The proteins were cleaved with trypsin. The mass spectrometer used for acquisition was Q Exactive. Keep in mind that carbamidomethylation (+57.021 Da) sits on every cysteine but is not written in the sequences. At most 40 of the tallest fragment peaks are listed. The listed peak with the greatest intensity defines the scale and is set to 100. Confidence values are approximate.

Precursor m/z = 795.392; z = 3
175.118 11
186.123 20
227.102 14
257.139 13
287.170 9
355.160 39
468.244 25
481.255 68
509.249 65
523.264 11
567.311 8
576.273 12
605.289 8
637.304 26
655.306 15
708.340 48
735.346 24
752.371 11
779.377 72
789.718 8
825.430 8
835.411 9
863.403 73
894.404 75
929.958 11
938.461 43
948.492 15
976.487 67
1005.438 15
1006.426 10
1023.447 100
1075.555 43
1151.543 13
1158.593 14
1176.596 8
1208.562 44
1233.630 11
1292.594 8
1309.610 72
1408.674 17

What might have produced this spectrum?
[-17.0265]-QLFHPEQLVTGKEDAANNYAR, 99%

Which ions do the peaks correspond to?
m/z 175.118: y1 +R
m/z 523.264: y4 +NYA
m/z 637.304: y5 +N
m/z 708.340: y6 +A
m/z 779.377: y7 +A
m/z 894.404: y8 +D
m/z 1023.447: y9 +E
m/z 1151.543: y10 +K
m/z 576.273: y10(2+)
m/z 1208.562: y11 +G
m/z 1309.610: y12 +T
m/z 655.306: y12(2+)
m/z 1408.674: y13 +V
m/z 938.461: y17(2+)
m/z 509.249: b4
m/z 735.346: b6 +PE
m/z 863.403: b7 +Q
m/z 976.487: b8 +L
m/z 1075.555: b9 +V
m/z 1176.596: b10 +T
m/z 1233.630: b11 +G
m/z 1005.438: y9-18
m/z 1006.426: y9-17
m/z 1292.594: y12-17
m/z 355.160: b3-17
m/z 1158.593: b10-18
m/z 481.255: a4
m/z 835.411: a7
m/z 948.492: a8
m/z 789.718: prec-17(3+)
m/z 186.123: internal-GK
m/z 227.102: internal-PE
m/z 287.170: internal-TGK
m/z 468.244: internal-PEQL
m/z 567.311: internal-PEQLV

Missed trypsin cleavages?
1 altogether: after K12.